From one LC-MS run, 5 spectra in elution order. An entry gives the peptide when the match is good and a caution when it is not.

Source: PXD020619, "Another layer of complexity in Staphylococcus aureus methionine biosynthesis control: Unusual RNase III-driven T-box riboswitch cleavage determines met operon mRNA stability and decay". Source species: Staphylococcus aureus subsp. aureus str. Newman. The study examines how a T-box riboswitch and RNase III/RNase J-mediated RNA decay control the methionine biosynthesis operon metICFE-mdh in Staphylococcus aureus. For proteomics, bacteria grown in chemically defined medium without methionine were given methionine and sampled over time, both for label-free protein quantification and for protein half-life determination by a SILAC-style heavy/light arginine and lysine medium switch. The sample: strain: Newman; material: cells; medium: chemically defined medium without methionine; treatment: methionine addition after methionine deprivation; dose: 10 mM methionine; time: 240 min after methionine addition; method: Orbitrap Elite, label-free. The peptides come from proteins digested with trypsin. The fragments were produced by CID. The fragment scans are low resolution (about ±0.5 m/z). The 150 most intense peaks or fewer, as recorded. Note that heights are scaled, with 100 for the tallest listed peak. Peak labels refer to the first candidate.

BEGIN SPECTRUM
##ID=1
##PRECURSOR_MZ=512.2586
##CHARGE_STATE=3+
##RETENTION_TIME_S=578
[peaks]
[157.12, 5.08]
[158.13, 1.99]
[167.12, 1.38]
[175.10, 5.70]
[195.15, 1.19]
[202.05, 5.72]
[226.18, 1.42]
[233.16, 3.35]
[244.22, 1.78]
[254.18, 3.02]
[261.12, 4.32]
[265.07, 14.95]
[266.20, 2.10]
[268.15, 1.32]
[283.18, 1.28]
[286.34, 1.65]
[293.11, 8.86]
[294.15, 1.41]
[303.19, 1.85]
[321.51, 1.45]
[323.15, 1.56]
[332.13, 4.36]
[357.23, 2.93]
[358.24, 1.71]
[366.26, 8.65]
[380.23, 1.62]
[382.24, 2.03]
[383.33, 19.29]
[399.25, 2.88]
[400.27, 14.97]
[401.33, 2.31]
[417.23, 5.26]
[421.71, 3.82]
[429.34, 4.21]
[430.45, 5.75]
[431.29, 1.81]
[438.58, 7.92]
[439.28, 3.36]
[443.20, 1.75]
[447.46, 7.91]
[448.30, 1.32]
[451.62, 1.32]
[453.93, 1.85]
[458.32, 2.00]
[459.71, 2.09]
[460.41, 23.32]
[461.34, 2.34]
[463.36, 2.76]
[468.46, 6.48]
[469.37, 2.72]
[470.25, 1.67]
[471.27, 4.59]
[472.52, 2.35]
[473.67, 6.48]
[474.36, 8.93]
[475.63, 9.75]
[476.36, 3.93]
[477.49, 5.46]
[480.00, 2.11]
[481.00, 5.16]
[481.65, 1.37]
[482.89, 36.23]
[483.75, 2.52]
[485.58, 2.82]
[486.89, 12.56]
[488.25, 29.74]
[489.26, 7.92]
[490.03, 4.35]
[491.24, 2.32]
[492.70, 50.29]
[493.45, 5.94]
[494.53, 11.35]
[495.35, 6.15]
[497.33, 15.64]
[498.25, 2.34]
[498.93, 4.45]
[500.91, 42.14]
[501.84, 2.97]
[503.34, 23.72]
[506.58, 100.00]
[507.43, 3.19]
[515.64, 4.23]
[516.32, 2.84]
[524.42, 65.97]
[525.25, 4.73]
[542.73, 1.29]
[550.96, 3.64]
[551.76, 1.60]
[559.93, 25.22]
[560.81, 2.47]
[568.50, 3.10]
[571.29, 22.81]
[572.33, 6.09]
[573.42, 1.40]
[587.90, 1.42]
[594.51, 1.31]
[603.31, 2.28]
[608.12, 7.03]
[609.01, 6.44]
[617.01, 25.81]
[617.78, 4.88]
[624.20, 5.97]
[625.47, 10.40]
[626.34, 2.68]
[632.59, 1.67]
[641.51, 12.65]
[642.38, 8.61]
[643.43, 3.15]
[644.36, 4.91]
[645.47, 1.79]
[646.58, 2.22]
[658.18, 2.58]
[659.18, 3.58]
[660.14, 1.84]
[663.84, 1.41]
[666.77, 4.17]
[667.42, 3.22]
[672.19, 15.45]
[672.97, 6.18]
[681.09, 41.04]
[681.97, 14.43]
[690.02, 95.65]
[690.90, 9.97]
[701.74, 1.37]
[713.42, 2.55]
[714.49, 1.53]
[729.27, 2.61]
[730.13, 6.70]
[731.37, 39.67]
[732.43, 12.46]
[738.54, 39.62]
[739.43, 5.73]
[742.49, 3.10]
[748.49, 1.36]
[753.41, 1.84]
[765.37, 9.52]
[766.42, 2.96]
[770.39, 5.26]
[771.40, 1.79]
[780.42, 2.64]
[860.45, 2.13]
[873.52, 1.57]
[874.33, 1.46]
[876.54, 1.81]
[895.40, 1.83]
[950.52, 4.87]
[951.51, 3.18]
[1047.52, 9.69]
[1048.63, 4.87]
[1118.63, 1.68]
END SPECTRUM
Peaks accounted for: 175.10 y1; 571.29 y5; 765.37 y6; 383.33 y6++; 950.52 y8; 475.63 y8++; 1047.52 y9; 524.42 y9++; 641.51 y11++; 690.02 y12++; 254.18 b2; 488.25 b4; 770.39 b7; 482.89 b8++; 617.01 b11++; 681.09 b12++; 497.33 y4-NH3; 400.27 b3-NH3 or y3-NH3; 460.41 y12+++ or a4; 559.93 y10++ or b10++; 506.58 precursor-H2O+++; 489.26 b4 isotope; 498.25 y4-NH3 isotope; 572.33 y5 isotope; 766.42 y6 isotope; 771.40 b7 isotope; 951.51 y8 isotope; 1048.63 y9 isotope
Peptide call: RPYAPGQH(cam)GPNQR (70%); or none of these (30%)

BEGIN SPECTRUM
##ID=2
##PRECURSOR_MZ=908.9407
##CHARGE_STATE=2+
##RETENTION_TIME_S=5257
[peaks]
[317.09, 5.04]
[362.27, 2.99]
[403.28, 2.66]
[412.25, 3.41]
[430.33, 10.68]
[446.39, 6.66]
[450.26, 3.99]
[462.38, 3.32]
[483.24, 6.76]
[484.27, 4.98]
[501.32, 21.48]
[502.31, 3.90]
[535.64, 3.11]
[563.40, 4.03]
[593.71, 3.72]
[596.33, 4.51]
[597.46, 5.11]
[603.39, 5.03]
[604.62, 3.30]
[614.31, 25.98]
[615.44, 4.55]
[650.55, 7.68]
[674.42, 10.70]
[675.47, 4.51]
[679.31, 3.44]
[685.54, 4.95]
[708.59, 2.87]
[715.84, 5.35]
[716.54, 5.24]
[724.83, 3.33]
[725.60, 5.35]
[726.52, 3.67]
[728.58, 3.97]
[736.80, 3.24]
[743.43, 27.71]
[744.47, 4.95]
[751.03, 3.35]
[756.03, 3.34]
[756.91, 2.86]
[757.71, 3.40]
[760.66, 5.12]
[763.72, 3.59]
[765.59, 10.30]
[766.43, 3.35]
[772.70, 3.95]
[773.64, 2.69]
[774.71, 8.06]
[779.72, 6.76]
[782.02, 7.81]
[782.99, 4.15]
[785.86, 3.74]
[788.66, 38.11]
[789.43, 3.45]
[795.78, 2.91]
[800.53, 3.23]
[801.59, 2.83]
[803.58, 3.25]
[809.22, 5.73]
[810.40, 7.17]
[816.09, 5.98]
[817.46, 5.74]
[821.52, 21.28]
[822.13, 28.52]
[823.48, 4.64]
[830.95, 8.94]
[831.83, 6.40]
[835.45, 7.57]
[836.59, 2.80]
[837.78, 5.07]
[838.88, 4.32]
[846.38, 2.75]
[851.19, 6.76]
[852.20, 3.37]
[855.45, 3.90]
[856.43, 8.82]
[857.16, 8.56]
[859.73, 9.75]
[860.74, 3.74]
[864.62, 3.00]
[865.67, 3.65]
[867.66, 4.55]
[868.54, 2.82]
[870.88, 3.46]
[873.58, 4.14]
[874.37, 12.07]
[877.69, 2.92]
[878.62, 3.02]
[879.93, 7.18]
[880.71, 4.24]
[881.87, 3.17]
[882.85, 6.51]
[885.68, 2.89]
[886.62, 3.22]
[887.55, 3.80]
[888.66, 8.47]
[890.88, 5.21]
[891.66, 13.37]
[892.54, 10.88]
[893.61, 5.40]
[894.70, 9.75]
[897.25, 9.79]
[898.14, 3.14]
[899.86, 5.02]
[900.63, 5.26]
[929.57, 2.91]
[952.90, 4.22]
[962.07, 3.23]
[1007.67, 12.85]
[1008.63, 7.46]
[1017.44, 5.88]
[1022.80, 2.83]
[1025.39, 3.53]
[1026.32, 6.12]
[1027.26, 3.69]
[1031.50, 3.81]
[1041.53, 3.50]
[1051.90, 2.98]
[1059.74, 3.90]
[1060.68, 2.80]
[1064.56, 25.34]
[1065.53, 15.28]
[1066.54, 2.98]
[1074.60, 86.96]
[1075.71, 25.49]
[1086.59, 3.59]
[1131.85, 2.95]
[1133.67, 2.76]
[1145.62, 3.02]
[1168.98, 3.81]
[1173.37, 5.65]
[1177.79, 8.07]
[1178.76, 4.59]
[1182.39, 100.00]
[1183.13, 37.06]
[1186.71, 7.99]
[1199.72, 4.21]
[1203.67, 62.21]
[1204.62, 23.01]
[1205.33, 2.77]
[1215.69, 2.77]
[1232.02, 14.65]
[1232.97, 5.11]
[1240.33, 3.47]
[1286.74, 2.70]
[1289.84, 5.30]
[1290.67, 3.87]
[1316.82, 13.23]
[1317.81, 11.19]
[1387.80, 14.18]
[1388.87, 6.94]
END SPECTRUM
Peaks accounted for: 403.28 y4; 603.39 y6; 835.45 y8; 1074.60 y11; 1203.67 y12; 1316.82 y13; 1387.80 y14; 430.33 b4; 501.32 b5; 614.31 b6; 743.43 b7; 817.46 y8-H2O; 412.25 b4-H2O; 502.31 b5 isotope; 615.44 b6 isotope; 744.47 b7 isotope; 836.59 y8 isotope; 1075.71 y11 isotope; 1204.62 y12 isotope; 1317.81 y13 isotope; 1388.87 y14 isotope
Peptide call: (cam)-DSGLAIEPAATMAEGAQK (20%); or D(cam)SGLAIEPAATMAEGAQK (10%); or none of these (70%)
These differ only in where the modification sits.

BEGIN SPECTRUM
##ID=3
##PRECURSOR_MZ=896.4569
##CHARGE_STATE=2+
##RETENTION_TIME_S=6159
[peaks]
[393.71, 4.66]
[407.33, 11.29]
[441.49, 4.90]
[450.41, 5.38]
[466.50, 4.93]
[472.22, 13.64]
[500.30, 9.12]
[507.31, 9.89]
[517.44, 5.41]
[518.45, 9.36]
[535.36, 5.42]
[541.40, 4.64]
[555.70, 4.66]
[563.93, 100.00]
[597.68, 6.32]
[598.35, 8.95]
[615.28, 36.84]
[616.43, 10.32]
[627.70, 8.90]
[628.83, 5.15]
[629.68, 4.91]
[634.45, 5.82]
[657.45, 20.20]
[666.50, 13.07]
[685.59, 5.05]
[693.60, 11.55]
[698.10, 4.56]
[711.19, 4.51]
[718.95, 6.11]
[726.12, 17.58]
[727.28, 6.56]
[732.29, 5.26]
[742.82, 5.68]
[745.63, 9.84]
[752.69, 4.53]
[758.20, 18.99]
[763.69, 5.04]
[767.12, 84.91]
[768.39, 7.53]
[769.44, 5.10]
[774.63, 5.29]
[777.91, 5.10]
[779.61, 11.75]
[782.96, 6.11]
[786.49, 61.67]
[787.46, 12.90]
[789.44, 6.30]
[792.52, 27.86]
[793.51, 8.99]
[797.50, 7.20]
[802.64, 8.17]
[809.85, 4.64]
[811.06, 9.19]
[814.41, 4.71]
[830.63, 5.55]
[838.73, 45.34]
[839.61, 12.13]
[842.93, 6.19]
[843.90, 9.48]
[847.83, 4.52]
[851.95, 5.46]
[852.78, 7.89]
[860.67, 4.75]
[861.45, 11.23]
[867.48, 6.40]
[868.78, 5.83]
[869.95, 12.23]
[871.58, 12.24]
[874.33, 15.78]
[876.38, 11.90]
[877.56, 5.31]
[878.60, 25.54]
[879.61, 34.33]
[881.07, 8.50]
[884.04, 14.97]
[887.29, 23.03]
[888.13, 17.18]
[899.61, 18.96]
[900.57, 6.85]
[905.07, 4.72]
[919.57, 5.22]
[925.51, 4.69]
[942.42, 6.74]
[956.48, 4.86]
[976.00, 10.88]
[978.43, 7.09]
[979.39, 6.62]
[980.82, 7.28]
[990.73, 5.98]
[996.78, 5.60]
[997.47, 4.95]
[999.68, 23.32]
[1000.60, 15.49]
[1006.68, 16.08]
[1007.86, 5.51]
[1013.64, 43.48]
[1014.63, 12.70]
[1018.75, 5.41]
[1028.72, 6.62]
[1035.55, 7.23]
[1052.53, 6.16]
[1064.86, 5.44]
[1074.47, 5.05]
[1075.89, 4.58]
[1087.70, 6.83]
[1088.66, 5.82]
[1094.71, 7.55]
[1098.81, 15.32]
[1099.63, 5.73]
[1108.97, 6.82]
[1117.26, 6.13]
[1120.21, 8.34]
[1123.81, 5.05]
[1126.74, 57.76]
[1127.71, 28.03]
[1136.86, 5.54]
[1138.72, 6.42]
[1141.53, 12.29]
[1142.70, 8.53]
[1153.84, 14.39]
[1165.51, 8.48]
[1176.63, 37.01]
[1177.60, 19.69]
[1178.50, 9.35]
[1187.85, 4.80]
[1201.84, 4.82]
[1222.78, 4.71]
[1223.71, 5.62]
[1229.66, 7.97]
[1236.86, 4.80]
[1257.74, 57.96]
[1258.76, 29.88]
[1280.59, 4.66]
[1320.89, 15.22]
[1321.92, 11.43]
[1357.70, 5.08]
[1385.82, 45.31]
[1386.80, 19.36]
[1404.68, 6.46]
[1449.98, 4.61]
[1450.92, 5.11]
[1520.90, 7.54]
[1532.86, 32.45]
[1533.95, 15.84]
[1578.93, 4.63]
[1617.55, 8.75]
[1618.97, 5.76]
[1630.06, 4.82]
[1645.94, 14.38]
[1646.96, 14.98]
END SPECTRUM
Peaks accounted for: 407.33 y3; 666.50 y5; 779.61 y6; 1006.68 y8; 1320.89 y11; 1449.98 y12; 1578.93 y13; 472.22 b3; 657.45 b5; 786.49 b6; 899.61 b7; 1013.64 b8; 1126.74 b9; 563.93 b9++; 1257.74 b10; 1385.82 b11; 693.60 b11++; 1532.86 b12; 767.12 b12++; 1645.94 b13; 517.44 y4-H2O; 518.45 y4-NH3; 768.39 b6-H2O; 871.58 a7; 787.46 b6 isotope; 900.57 b7 isotope; 1007.86 y8 isotope; 1014.63 b8 isotope; 1127.71 b9 isotope; 1258.76 b10 isotope; 1321.92 y11 isotope; 1386.80 b11 isotope; 1450.92 y12 isotope; 1533.95 b12 isotope; 1646.96 b13 isotope
Peptide call: (cam)-REEGQEINLMQFIK (55%); or REE(cam)GQEINLMQFIK (15%); or RE(cam)EGQEINLMQFIK (15%); or none of these (15%)
These differ only in where the modification sits.

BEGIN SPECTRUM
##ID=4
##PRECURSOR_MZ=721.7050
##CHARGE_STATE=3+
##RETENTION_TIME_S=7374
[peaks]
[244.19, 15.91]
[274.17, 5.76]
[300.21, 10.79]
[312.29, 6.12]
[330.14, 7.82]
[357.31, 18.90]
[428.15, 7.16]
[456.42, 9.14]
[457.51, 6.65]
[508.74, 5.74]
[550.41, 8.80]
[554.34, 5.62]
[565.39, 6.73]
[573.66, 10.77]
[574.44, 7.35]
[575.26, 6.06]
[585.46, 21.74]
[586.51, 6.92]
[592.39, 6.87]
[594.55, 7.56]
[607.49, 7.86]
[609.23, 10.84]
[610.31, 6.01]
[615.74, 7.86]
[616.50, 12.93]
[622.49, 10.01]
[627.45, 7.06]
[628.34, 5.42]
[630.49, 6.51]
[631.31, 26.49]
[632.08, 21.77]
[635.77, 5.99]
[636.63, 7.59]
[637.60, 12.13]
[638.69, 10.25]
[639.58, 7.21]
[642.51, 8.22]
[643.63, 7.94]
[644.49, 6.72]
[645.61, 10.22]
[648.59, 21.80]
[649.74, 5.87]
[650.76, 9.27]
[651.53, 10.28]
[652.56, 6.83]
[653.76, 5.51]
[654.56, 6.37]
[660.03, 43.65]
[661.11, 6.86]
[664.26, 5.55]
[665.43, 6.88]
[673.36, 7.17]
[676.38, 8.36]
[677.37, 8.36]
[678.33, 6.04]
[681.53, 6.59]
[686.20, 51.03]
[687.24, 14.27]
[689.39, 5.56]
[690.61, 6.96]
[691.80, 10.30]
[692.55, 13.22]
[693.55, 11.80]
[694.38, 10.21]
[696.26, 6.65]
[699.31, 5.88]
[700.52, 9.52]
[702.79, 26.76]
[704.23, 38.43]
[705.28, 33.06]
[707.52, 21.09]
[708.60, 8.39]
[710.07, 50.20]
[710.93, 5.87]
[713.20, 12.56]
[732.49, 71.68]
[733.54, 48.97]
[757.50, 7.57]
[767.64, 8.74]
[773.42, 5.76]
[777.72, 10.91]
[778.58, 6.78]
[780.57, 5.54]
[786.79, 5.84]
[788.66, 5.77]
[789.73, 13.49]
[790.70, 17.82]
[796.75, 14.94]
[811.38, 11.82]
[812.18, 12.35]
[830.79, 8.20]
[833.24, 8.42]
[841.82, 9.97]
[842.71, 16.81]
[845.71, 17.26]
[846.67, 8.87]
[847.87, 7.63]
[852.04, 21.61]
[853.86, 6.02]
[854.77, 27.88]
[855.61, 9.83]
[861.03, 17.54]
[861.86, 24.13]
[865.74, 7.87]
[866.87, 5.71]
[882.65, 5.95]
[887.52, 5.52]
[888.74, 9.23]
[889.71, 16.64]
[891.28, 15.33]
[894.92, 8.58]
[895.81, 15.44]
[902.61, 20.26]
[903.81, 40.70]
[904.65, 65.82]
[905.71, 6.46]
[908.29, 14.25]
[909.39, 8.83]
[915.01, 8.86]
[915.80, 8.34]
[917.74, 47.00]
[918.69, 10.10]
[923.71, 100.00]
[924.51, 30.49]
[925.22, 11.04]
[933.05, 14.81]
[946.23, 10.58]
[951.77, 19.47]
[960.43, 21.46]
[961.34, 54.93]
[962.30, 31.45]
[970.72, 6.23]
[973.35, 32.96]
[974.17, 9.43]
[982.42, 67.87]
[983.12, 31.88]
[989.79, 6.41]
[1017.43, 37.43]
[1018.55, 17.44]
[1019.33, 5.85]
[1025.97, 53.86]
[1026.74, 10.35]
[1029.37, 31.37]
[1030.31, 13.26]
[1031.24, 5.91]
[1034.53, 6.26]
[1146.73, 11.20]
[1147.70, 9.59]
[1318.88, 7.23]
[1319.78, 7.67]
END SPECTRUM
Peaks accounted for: 244.19 y2; 357.31 y3; 456.42 y4; 585.46 y5; 732.49 y6; 902.61 y8; 704.23 y12++; 796.75 y13++; 861.03 y14++; 917.74 y15++; 982.42 y16++; 1025.97 y17++; 330.14 b3; 757.50 b6; 631.31 b10++; 660.03 b11++; 789.73 b13++; 903.81 b15++; 960.43 b16++; 573.66 y10++ or b9++; 1017.43 b8 or y9; 1146.73 y10 or b9; 586.51 y5 isotope
Peptide call: ISEIEK(cam)MEEDGLFEVLPK (30%); or ISEIEKM(cam)EEDGLFEVLPK (20%); or ISEIE(cam)KMEEDGLFEVLPK (10%); or ISEIEKMEE(cam)DGLFEVLPK (5%); or none of these (35%)
These differ only in where the modification sits.

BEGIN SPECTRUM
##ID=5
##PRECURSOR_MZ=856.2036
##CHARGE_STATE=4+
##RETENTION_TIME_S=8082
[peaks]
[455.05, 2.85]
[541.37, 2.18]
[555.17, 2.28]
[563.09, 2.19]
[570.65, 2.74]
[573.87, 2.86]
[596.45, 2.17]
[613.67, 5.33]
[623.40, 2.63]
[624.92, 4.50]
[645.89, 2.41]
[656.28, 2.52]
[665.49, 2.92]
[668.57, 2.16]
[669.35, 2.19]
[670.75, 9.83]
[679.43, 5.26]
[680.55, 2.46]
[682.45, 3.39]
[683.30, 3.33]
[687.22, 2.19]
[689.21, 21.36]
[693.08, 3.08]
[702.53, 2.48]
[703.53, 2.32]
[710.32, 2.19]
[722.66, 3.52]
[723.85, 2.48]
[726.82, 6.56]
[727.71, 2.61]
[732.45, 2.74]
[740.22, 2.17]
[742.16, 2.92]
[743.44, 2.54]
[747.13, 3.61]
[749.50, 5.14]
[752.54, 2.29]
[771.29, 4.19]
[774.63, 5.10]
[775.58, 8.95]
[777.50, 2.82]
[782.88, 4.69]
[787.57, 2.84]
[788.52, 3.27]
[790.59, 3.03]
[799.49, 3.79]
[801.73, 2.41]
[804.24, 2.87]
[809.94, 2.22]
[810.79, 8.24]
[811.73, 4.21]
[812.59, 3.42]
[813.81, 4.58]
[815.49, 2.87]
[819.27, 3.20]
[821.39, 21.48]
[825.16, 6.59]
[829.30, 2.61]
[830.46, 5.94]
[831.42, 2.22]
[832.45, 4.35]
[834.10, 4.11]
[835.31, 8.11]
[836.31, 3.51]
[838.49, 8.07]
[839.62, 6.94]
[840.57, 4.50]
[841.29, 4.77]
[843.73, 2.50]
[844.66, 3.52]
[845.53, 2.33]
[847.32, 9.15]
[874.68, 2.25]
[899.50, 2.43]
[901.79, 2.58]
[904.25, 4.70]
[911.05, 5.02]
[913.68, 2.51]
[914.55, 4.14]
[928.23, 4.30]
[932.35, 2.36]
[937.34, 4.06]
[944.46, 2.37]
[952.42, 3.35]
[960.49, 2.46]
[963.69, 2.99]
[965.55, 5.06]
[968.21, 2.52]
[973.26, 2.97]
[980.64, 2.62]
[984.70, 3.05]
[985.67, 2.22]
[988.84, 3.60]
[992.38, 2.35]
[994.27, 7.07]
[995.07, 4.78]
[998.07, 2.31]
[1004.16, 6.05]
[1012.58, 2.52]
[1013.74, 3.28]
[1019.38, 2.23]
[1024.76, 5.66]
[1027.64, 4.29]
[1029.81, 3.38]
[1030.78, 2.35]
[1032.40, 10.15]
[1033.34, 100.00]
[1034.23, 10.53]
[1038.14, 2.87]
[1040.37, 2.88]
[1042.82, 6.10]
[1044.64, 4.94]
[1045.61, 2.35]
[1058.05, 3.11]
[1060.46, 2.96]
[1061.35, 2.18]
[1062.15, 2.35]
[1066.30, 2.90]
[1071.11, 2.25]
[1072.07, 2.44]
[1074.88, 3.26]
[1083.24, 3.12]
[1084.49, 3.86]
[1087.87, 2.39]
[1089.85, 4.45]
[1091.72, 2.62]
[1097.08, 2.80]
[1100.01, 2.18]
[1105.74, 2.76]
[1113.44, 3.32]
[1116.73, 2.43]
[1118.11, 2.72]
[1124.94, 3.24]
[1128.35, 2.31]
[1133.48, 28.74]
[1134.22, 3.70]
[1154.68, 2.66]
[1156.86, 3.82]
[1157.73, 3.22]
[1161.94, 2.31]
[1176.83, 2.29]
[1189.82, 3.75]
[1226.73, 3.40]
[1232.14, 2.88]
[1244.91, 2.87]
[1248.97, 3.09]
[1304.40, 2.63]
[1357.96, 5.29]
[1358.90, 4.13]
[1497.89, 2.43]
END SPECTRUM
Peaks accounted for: 775.58 y14++; 810.79 y15++; 1033.34 y19++; 689.21 y19+++; 1133.48 y21++; 815.49 b8
Peptide call: KDLSGVSQTQISLPFISAGEN(deam)GPLHLEVNLTR (90%)
Mods: deamidation on N21
Intensity explained: 24%
Bonds covered: 5 of 31